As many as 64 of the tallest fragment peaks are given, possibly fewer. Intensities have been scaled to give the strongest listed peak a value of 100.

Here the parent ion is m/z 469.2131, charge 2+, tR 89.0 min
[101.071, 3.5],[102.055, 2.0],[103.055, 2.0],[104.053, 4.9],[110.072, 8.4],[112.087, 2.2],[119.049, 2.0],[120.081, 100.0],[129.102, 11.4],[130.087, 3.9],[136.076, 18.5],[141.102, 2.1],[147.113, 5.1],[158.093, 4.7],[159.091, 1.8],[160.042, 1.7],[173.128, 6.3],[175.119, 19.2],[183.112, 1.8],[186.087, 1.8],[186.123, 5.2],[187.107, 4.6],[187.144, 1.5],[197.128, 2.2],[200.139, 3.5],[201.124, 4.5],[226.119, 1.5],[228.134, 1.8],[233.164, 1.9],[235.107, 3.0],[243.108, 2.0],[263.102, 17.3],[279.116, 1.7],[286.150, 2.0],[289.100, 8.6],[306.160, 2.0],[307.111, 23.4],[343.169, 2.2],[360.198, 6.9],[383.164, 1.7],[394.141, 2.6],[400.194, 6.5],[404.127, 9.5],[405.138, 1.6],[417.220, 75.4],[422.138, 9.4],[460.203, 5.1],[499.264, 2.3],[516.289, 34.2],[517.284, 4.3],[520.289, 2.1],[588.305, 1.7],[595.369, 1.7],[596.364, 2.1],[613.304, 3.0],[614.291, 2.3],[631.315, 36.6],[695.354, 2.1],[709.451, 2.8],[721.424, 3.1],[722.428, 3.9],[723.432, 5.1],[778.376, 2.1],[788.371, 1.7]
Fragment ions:
101.071 → Imm-Q
104.053 → Imm-M
112.087 → Imm-R-NH3
120.081 → Imm-F
158.093 → y1-NH3
160.042 → b1
175.119 → y1
186.087 → int GQ
235.107 → int FD-CO
243.108 → int GGQ
263.102 → int FD
279.116 → a2
286.150 → y2-NH3
289.100 → b2-H2O
307.111 → b2
343.169 → y3-NH3
360.198 → y3
394.141 → a3
400.194 → y4-NH3
404.127 → b3-H2O
417.220 → y4
422.138 → b3
460.203 → p-H2O²⁺
499.264 → y5-NH3
516.289 → y5
613.304 → y6-H2O
614.291 → y6-NH3
631.315 → y6
778.376 → y7
Suggested sequence: [Formyl]-MFDVGGQR
Match probability: 0.75
Measured neutral mass: 936.412 Da

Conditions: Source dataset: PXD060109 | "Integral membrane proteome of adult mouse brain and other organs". Species sampled: Mus musculus. Sample details: genotype: wild type; material: forebrain; extract: integral membrane fraction (carbonate-extracted); time: adult. Proteins were digested with trypsin.